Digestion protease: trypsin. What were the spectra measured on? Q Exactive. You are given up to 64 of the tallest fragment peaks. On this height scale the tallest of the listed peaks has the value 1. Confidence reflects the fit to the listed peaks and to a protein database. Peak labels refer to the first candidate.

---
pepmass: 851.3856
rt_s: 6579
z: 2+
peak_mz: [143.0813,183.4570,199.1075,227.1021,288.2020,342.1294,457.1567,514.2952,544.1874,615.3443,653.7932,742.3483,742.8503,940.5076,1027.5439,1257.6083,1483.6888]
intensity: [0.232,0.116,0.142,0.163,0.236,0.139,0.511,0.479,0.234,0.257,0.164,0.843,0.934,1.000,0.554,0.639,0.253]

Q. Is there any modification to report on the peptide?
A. No, nothing to report.

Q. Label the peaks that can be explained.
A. 288.2020 -> y2 +LR, 514.2952 -> y4 +PE, 615.3443 -> y5 +T, 940.5076 -> y8 +PDL, 1027.5439 -> y9 +S, 1483.6888 -> y13, 742.3483 -> y13++, 199.1075 -> internal TP, 227.1021 -> internal PE, 342.1294 -> internal PED, 457.1567 -> internal PEDD, 544.1874 -> internal PEDDS, 742.8503 -> y13++ iso1

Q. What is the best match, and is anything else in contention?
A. SMPEDDSPDLTPELR [99%]

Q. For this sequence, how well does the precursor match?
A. Calc. m/z 851.3854, error +0.2 ppm.